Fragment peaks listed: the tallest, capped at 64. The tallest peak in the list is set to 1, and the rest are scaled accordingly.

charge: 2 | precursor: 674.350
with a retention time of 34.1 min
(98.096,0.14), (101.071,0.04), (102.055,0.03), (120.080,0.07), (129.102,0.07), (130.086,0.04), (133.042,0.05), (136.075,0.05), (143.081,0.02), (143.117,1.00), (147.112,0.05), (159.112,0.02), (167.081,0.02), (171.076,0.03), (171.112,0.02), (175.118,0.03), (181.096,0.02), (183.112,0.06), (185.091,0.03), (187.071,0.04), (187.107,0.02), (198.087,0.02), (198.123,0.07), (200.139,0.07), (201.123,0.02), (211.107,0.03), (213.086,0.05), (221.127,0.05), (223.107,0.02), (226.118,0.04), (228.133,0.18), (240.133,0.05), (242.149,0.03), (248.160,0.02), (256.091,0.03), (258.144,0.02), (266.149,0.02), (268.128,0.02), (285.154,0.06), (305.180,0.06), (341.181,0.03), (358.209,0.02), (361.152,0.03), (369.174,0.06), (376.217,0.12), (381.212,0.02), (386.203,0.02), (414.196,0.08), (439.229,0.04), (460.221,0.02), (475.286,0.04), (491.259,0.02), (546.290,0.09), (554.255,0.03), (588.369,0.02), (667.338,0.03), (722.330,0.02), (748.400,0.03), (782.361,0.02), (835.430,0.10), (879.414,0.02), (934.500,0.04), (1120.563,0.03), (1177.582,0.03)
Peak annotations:
| m/z | ion |
|---|---|
| 147.11 | y1+ +K |
| 248.16 | y2+ +T |
| 305.18 | y3+ +G |
| 376.22 | y4+ +A |
| 475.29 | y5+ +V |
| 588.37 | y6+ +L |
| 748.40 | y7+ +C[+57.0215] |
| 835.43 | y8+ +S |
| 934.50 | y9+ +V |
| 1120.56 | y11+ +GE |
| 1177.58 | y12+ +G |
| 171.11 | b1+ +[+57.0215]-L |
| 228.13 | b2+ +G |
| 285.15 | b3+ +G |
| 414.20 | b4+ +E |
| 129.10 | y1-H2O+ |
| 130.09 | y1-NH3+ |
| 358.21 | y4-H2O+ |
| 143.12 | a1+ |
| 200.14 | a2+ |
| 386.20 | a4+ |
| 159.11 | internal VS-CO |
| 187.07 | internal GE |
| 187.11 | internal VS |
| 361.15 | internal SC[+57.0215]L |
| 460.22 | internal VSC[+57.0215]L |
| 102.06 | imm. E |
| 133.04 | imm. C(cam) |
Candidate: [+57.0215]-LGGEVSC[+57.0215]LVAGTK - very likely
Chemical formula: C56H98N16O20S
Matched intensity: 63%
Precursor neutral mass: 1346.685 Da
Order not fixed by the main ion series: none

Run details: Proteins were digested with trypsin. The experiment used HCD for fragmentation.